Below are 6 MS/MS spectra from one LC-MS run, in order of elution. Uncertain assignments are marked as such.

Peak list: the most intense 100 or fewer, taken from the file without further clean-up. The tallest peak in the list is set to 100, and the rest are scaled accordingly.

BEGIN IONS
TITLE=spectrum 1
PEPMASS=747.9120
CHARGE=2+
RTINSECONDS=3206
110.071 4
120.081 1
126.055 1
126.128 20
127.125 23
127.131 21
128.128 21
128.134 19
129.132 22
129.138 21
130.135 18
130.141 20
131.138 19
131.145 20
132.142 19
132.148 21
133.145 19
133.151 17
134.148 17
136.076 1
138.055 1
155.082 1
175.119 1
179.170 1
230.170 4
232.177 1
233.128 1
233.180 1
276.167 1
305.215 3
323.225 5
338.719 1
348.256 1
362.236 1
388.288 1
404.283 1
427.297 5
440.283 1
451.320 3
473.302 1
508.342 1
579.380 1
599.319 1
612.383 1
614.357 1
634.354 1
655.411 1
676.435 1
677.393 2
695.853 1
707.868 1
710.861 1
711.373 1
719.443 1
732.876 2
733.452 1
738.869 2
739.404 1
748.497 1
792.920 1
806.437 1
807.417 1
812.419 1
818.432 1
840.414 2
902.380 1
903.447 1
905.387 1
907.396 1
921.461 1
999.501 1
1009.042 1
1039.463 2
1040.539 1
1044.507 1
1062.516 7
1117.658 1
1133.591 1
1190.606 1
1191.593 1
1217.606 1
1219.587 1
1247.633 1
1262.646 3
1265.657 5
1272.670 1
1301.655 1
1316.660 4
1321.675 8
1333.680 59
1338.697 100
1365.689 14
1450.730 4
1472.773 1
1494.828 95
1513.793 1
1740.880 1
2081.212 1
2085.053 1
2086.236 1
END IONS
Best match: (tmtpro)-GGGVNEFGK(tmtpro) + a sodium ion in place of a proton (+21.982 Da) (site open) (tentative, 40%)
Observed mass: 1493.809 Da
Assigned peaks:
120.081  imm. F
126.128  reporter ion
127.125  reporter ion
127.131  reporter ion
128.128  reporter ion
128.134  reporter ion
129.132  reporter ion
129.138  reporter ion
130.135  reporter ion
130.141  reporter ion
131.138  reporter ion
131.145  reporter ion
132.142  reporter ion
132.148  reporter ion
133.145  reporter ion
133.151  reporter ion
134.148  reporter ion
305.215  whole tag
362.236  b1
451.320  y1
508.342  y2
655.411  y3
739.404  parent-NH3++
806.437  y4
812.419  a6
840.414  b6
903.447  y5-NH3
1044.507  b8
1133.591  y8

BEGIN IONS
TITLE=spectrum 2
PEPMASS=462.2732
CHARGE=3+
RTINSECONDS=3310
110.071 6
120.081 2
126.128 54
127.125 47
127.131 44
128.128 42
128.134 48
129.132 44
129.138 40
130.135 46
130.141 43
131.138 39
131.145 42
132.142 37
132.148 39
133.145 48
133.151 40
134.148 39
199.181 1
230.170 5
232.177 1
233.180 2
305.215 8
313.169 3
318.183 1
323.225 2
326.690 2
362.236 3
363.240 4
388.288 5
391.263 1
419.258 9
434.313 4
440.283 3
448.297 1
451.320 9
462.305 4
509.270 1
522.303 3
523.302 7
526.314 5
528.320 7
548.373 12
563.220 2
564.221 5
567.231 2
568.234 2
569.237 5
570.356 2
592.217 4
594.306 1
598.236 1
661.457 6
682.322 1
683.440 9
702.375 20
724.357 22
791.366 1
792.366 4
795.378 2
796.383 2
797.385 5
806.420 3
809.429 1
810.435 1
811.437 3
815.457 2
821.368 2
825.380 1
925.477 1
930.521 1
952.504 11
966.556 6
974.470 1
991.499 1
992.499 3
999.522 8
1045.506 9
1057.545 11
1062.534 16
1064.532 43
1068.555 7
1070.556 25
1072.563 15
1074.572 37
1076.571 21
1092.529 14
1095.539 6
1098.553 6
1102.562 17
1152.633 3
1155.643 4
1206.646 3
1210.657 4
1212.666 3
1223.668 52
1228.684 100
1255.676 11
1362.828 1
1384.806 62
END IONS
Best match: (tmtpro)-NPADLPK(tmtpro) with a sodium ion in place of a proton (+21.982 Da) (unlocalised) (tentative, 40%)
Observed mass: 1383.798 Da
Assigned peaks:
126.128  reporter ion
127.125  reporter ion
127.131  reporter ion
128.128  reporter ion
128.134  reporter ion
129.132  reporter ion
129.138  reporter ion
130.135  reporter ion
130.141  reporter ion
131.138  reporter ion
131.145  reporter ion
132.142  reporter ion
132.148  reporter ion
133.145  reporter ion
133.151  reporter ion
134.148  reporter ion
305.215  whole tag
391.263  a1
419.258  b1
451.320  y1
548.373  y2
661.457  y3
724.357  b4
966.556  y6
1384.806  parent

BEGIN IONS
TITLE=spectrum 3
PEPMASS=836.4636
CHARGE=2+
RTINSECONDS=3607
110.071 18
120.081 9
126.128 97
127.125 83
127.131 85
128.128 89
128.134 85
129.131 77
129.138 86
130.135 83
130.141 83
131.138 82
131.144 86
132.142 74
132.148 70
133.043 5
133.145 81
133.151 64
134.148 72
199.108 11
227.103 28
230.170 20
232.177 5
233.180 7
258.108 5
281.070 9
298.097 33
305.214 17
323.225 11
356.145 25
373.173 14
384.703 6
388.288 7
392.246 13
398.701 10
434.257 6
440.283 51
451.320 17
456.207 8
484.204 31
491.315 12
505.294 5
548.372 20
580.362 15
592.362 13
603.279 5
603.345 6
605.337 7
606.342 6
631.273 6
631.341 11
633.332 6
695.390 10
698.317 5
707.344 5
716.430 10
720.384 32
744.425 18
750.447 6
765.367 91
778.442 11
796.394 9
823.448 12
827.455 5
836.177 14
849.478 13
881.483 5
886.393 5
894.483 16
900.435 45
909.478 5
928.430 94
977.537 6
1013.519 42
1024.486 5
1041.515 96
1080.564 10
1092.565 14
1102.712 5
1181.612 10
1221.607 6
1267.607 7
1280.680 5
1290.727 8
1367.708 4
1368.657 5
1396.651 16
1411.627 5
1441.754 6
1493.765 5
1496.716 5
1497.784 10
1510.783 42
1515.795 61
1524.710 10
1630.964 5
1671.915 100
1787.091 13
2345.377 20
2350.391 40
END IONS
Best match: (tmtpro)-SVTWAQN(deam)EK(tmtpro) (fairly confident, 90%)
Explained intensity: 59%; Species: Rattus norvegicus; Observed mass: 1670.913 Da; Order not fixed by the main ion series: none
Assigned peaks:
126.128  reporter ion
127.125  reporter ion
127.131  reporter ion
128.128  reporter ion
128.134  reporter ion
129.131  reporter ion
129.138  reporter ion
130.135  reporter ion
130.141  reporter ion
131.138  reporter ion
131.144  reporter ion
132.142  reporter ion
132.148  reporter ion
133.145  reporter ion
133.151  reporter ion
134.148  reporter ion
305.214  whole tag
392.246  b1
451.320  y1
491.315  b2
580.362  y2
592.362  b3
695.390  y3
750.447  a4
778.442  b4
823.448  y4
827.455  parent-H2O++
849.478  b5
894.483  y5
977.537  b6
1080.564  y6
1092.565  b7
1181.612  y7
1221.607  b8
1280.680  y8
1671.915  parent

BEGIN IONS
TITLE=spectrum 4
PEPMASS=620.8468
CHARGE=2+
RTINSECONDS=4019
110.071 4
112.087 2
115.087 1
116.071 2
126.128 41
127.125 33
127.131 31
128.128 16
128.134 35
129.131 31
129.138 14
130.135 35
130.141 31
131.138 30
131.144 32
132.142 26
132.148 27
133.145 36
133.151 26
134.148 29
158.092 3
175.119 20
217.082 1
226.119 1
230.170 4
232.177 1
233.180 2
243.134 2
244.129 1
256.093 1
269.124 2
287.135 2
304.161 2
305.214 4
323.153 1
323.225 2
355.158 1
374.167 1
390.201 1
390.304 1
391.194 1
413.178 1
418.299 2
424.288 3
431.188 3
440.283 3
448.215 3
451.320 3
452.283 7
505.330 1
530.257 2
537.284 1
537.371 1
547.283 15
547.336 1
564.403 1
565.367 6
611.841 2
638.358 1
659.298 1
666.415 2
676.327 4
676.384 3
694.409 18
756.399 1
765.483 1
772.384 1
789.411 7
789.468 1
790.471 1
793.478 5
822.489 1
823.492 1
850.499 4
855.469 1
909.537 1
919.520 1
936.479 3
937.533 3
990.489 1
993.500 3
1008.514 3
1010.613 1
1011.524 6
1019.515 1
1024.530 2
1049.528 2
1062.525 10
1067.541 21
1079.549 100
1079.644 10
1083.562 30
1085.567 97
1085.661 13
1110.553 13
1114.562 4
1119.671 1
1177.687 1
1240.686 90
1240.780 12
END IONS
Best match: (tmtpro)-FLEVGSER (confident, 99%)
Explained intensity: 64%; Species: Rattus norvegicus; Observed mass: 1239.679 Da; Order not fixed by the main ion series: none
Assigned peaks:
112.087  imm. R-NH3
126.128  reporter ion
127.125  reporter ion
127.131  reporter ion
128.128  reporter ion
128.134  reporter ion
129.131  reporter ion
129.138  reporter ion
130.135  reporter ion
130.141  reporter ion
131.138  reporter ion
131.144  reporter ion
132.142  reporter ion
132.148  reporter ion
133.145  reporter ion
133.151  reporter ion
134.148  reporter ion
158.092  y1-NH3
175.119  y1
287.135  y2-NH3
304.161  y2
305.214  whole tag
374.167  y3-NH3
391.194  y3
424.288  a1
431.188  y4-NH3
448.215  y4
452.283  b1
530.257  y5-NH3
537.371  a2
547.283  y5
565.367  b2
611.841  parent-H2O++
659.298  y6-NH3
666.415  a3
676.327  y6
694.409  b3
765.483  a4
772.384  y7-NH3
789.411  y7
793.478  b4
850.499  b5
909.537  a6
919.520  b6-H2O
937.533  b6
1240.686  parent

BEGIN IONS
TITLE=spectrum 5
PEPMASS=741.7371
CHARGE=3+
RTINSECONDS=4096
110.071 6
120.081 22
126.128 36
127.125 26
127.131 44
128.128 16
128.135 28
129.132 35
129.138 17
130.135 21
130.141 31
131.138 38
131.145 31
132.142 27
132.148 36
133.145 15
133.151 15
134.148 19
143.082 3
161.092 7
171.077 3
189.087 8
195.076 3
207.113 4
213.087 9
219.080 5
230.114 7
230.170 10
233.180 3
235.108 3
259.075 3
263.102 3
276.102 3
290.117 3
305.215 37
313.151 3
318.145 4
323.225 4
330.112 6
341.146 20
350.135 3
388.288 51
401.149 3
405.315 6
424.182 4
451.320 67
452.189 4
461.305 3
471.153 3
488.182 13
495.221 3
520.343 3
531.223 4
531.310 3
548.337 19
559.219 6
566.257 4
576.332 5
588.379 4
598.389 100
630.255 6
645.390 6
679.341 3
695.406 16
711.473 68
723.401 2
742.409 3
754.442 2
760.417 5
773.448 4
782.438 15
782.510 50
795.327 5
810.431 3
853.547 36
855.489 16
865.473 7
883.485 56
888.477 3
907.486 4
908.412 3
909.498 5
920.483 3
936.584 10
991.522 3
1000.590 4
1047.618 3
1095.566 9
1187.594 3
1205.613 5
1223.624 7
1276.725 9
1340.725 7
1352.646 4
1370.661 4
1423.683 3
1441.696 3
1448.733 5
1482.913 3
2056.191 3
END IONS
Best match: TSFDK(tmtpro)PDQM(ox)AALFK(tmtpro) (confident, 99%)
Explained intensity: 86%; Species: Rattus norvegicus; Observed mass: 2222.189 Da; Order not fixed by the main ion series: T1-S2, F3-K5, P6-D7
Assigned peaks:
120.081  imm. F
126.128  reporter ion
127.125  reporter ion
127.131  reporter ion
128.128  reporter ion
128.135  reporter ion
129.132  reporter ion
129.138  reporter ion
130.135  reporter ion
130.141  reporter ion
131.138  reporter ion
131.145  reporter ion
132.142  reporter ion
132.148  reporter ion
133.145  reporter ion
133.151  reporter ion
134.148  reporter ion
143.082  internal AA
161.092  a2
171.077  b2-H2O
189.087  b2
207.113  internal SF-CO
213.087  internal PD
219.080  internal M(ox)A
235.108  internal SF
263.102  internal FD
276.102  internal QM(ox)
290.117  internal M(ox)AA
305.215  whole tag
318.145  b3-H2O
341.146  internal PDQ
350.135  internal SFD
451.320  y1
488.182  internal PDQM(ox)
520.343  internal DK(tmtpro)-CO
548.337  internal DK(tmtpro)
559.219  internal PDQM(ox)A
598.389  y2
630.255  internal PDQM(ox)AA
645.390  internal DK(tmtpro)P
695.406  internal FDK(tmtpro)
711.473  y3
760.417  internal DK(tmtpro)PD
773.448  internal K(tmtpro)PDQ
782.438  internal SFDK(tmtpro)
782.510  y4
853.547  y5
855.489  a5
865.473  b5-H2O
883.485  b5
936.584  y6-CH4SO
1000.590  y6
1095.566  b7
1205.613  b8-H2O
1223.624  b8
1276.725  y9-CH4SO
1340.725  y9
1352.646  b9-H2O
1370.661  b9
1423.683  b10-H2O
1441.696  b10
1448.733  b11-CH4SO

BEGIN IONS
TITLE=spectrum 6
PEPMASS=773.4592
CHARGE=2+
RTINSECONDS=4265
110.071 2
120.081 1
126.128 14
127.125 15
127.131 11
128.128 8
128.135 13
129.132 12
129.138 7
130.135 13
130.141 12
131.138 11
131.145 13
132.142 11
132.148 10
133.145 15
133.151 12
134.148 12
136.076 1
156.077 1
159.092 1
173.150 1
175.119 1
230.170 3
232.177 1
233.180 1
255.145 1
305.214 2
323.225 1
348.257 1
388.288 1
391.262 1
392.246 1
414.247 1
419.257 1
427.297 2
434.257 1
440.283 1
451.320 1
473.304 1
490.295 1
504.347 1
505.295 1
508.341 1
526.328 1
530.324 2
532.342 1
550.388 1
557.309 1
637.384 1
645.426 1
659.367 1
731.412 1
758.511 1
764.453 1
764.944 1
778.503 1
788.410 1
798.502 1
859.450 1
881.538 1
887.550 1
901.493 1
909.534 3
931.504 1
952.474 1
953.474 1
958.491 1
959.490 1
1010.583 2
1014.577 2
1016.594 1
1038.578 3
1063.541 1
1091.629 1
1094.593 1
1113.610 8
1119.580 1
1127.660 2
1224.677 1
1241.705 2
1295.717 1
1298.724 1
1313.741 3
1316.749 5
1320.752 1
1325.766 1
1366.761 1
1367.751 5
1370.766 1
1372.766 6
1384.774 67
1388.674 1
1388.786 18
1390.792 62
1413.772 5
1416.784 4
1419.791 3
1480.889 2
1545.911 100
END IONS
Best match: (tmtpro)-NIILEEGK(tmtpro) plus a sodium ion in place of a proton (+21.982 Da), site not determined (tentative, 40%)
Observed mass: 1544.904 Da
Assigned peaks:
126.128  reporter ion
127.125  reporter ion
127.131  reporter ion
128.128  reporter ion
128.135  reporter ion
129.132  reporter ion
129.138  reporter ion
130.135  reporter ion
130.141  reporter ion
131.138  reporter ion
131.145  reporter ion
132.142  reporter ion
132.148  reporter ion
133.145  reporter ion
133.151  reporter ion
134.148  reporter ion
305.214  whole tag
391.262  a1
419.257  b1
451.320  y1
504.347  a2
508.341  y2
532.342  b2
637.384  y3
645.426  b3
758.511  b4
764.453  parent-H2O++
764.944  parent-NH3++
788.410  y4
881.538  a5
901.493  y5
909.534  b5
1010.583  a6
1014.577  y6
1038.578  b6
1127.660  y7
1545.911  parent

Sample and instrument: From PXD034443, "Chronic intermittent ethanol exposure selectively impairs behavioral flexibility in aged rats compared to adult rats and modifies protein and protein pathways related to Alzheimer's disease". In terms of species, the sample is from Rattus norvegicus. Conditions of this sample: material: hippocampus; time: young adult (8 weeks old at start); tmt mix: ethanol gavage and water gavage rats; fraction: 2. For digestion, trypsin was used. Measured on Q Exactive HF.